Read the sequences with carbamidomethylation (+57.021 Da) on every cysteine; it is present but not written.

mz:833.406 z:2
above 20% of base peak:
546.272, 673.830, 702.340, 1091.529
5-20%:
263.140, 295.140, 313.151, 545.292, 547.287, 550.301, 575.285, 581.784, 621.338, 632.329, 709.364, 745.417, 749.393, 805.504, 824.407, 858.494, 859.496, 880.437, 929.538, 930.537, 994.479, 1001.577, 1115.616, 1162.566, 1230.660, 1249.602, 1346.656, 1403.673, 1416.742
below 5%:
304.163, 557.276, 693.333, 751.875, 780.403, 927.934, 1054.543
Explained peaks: 304.163 y2 +ER, 550.301 y4 +FV, 621.338 y5 +A, 749.393 y6 +Q, 880.437 y7 +M, 994.479 y8 +N, 1091.529 y9 +P, 546.272 y9++, 1162.566 y10 +A, 581.784 y10++, 1249.602 y11 +S, 1346.656 y12 +P, 673.830 y12++, 1403.673 y13 +G, 702.340 y13++, 751.875 y14++ +V, 263.140 b2 +YV, 575.285 b6, 693.333 y13-H2O++, 557.276 b6-H2O, 547.287 a6, 824.407 p-H2O++, 313.151 int(GPSA)
Best candidate: YVGPSAPNMQAFVER
Probability correct: 0.99
Molecular formula: C74H112N20O22S; Theoretical neutral mass: 1664.7981 Da; Protein: Type I phosphodiesterase/nucleotide pyrophosphatase family protein (MXAN_4303, Q1D4E5); Species: Myxococcus xanthus; Precursor neutral mass: 1664.797 Da; Residues whose order the peaks leave open: F12-V13, E14-R15

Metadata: In terms of species, the sample is from Myxococcus xanthus. Experimental condition: material: cells; treatment: biotin 100 µM and cephalexin 35 µg/ml; time: 4 h; medium: 1% CTT liquid medium; extract: streptavidin enrichment of biotinylated proteins, on-bead tryptic digest. For digestion, trypsin was used. The instrument in this experiment was Orbitrap Exploris 480; ions were fragmented by HCD.